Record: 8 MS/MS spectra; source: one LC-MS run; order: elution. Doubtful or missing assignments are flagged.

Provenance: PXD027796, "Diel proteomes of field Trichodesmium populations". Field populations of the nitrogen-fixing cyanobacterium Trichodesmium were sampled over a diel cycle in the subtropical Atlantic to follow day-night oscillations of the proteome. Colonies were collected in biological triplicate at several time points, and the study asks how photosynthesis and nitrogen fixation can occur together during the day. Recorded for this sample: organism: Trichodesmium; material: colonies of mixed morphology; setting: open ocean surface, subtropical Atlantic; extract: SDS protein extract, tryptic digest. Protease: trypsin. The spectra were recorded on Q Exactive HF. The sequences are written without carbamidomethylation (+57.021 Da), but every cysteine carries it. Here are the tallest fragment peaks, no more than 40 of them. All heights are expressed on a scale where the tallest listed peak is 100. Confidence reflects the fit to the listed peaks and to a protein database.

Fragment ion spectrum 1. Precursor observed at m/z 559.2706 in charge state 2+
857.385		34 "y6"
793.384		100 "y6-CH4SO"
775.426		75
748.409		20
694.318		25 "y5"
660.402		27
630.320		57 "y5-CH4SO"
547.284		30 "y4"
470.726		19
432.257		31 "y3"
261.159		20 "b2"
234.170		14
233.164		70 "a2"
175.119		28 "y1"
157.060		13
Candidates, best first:
- IFYM(ox)DKER, very strong
Formula: C50H76N12O15S | Calculated monoisotopic mass: 1116.5274 Da

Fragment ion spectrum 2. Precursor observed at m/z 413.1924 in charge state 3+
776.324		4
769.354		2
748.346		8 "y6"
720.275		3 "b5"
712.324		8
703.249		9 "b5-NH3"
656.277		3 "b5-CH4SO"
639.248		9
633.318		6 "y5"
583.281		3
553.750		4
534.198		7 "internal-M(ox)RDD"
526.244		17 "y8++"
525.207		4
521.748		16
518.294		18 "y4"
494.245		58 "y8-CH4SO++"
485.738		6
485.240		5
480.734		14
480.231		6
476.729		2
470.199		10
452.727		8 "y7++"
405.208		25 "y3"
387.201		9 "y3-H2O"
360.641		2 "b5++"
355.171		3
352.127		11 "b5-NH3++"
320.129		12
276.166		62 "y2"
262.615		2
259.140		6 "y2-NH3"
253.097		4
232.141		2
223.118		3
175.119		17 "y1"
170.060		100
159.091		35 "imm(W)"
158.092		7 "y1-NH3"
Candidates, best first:
- WM(ox)RDDLETR, very strong
Formula: C51H80N16O18S | Calculated monoisotopic mass: 1236.5557 Da

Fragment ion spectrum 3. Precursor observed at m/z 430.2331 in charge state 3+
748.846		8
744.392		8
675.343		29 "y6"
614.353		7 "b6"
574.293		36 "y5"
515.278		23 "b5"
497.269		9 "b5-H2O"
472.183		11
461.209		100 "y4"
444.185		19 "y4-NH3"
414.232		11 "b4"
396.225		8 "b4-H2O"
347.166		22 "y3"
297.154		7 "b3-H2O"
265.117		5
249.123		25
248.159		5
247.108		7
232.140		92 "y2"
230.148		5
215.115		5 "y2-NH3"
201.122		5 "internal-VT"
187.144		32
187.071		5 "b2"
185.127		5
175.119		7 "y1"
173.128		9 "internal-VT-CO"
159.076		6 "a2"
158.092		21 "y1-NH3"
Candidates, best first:
- ADKVTVTLNDGR, very strong
Formula: C53H93N17O20 | Calculated monoisotopic mass: 1287.6783 Da

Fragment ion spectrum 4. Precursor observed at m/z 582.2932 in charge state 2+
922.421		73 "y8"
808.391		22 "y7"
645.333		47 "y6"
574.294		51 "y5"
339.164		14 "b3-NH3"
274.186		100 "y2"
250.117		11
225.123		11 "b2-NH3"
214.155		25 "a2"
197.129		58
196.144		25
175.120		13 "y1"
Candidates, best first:
- QLNYAANDVR, very strong
Formula: C49H78N16O17 | Calculated monoisotopic mass: 1162.5731 Da

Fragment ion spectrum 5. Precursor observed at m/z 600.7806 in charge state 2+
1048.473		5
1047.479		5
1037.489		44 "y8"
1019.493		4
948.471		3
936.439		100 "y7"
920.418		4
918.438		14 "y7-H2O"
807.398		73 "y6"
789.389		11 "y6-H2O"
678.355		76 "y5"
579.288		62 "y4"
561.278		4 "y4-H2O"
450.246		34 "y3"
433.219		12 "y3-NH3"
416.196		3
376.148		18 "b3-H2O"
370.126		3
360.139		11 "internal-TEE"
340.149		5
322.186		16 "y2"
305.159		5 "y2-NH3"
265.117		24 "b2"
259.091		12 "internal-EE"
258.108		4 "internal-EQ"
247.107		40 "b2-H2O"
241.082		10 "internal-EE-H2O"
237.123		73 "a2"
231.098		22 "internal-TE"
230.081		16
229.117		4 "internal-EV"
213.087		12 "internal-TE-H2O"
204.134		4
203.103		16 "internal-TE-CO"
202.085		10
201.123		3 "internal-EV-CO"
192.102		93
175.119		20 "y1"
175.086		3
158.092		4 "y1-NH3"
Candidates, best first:
- YTEEVEQFR, very strong
Formula: C53H77N13O19 | Calculated monoisotopic mass: 1199.5459 Da

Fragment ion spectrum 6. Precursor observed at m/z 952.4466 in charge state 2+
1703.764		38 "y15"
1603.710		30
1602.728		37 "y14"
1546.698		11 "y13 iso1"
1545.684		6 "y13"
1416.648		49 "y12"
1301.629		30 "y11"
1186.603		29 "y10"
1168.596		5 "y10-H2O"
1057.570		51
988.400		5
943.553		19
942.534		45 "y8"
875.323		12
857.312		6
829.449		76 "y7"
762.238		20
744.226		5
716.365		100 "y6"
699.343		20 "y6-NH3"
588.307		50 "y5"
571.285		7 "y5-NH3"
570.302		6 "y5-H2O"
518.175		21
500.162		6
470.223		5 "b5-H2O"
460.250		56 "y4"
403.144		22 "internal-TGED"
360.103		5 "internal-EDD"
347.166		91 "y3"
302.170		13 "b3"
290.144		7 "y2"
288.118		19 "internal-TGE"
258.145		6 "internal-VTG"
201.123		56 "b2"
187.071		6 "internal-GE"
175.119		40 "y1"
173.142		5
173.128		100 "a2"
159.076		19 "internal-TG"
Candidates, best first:
- TVTGEDDEDLIQQIGDR, very strong
Formula: C77H126N22O34 | Calculated monoisotopic mass: 1902.8807 Da

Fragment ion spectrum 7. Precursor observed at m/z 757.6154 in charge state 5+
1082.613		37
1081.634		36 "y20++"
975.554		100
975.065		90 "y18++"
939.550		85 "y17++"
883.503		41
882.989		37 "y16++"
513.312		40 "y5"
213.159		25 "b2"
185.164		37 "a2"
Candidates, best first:
- IVM(ox)TPHLGASTAEAQVNVAIDVAEQIRDVLLGLPAR, weak

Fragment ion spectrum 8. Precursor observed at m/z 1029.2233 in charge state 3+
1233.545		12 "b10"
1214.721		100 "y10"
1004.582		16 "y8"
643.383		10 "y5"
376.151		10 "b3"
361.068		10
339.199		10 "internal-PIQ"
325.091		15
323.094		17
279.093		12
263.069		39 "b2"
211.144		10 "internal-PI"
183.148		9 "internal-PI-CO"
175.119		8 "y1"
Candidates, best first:
- DM(ox)IFEQDPIQILDALLPLFLTNQLLR, strong
Formula: C142H229N33O41S | Calculated monoisotopic mass: 3084.6569 Da